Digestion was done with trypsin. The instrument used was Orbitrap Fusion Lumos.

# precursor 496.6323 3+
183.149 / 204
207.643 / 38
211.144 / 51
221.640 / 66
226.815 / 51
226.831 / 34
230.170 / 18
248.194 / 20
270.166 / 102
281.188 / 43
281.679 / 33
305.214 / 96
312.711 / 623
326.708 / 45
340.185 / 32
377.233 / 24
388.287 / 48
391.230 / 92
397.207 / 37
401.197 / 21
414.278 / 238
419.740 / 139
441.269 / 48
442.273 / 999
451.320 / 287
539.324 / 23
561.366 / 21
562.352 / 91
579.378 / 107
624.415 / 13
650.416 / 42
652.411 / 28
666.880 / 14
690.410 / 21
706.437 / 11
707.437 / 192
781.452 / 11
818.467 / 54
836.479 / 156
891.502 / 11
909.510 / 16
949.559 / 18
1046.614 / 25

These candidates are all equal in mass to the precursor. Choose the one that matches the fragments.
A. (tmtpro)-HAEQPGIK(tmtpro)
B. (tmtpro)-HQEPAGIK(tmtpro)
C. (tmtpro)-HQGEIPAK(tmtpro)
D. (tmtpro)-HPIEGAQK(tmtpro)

Candidate D. The b and y ions that match come to 4 for A, 4 for B, 4 for C and 17 for D.

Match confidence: 99%
Matched peaks: internal-PI-CO (183.15); internal-PI (211.14); b1²⁺ (221.64); b2²⁺ (270.17); y2-NH3²⁺ (281.68); tag ion (305.21); b3²⁺ (326.71); internal-PIE (340.19); b4²⁺ (391.23); internal-PIEG (397.21); a1 (414.28); b5²⁺ (419.74); b1 (442.27); y1 (451.32); b2 (539.32); y2-H2O (561.37); y2-NH3 (562.35); y2 (579.38); a3 (624.42); y3 (650.42); b3 (652.41); y4-NH3 (690.41); y4 (707.44); b4 (781.45); y5-H2O (818.47); y5 (836.48); b6-H2O (891.50); b6 (909.51); y6 (949.56); y7 (1046.61)